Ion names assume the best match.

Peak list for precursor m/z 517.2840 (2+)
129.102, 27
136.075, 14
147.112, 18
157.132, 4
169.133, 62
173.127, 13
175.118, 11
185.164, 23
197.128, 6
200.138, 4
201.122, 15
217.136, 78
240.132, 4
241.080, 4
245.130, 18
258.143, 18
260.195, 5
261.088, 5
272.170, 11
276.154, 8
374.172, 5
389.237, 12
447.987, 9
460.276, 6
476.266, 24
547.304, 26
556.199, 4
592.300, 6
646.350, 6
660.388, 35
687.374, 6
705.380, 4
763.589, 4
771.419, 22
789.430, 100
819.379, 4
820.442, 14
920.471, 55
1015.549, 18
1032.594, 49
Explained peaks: y1 +K at 147.11 | y2 +E at 276.15 | y3 +L at 389.24 | y4 +S at 476.27 | y5 +A at 547.30 | y6 +I at 660.39 | y7 +E at 789.43 | y8 +M at 920.47 | b2 +IM at 245.13 | b3 +E at 374.17 | y1-H2O at 129.10 | y2-H2O at 258.14 | y7-H2O at 771.42 | a2 at 217.14 | internal SL-CO at 173.13 | internal SL at 201.12 | internal ME at 261.09
Best match: IMEIASLEK
Probability: 0.99
Mods: none
Precursor mass error: +0.9 ppm
Intensity explained: 63%
Backbone bonds with an ion: 8 of 8
Observed mass: 1032.553 Da
Residues the ladder does not order: none

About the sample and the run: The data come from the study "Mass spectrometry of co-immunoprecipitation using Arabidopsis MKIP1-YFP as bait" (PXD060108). The sample analysed here came from Arabidopsis thaliana. Soluble leaf proteins immunoprecipitated with anti-YFP µMACS beads; TCA precipitation, microwave trypsin digestion, optional Phoenix cleanup; nanoAcquity C18 90-min gradient, Q Exactive DDA top12 HCD; MaxQuant. Conditions of this sample: strain: Col-0; extract: anti-YFP co-immunoprecipitate. Proteolysis: trypsin. The experiment used Q Exactive as its mass spectrometer. The software merged each recognised isotope cluster into one peak at charge 1.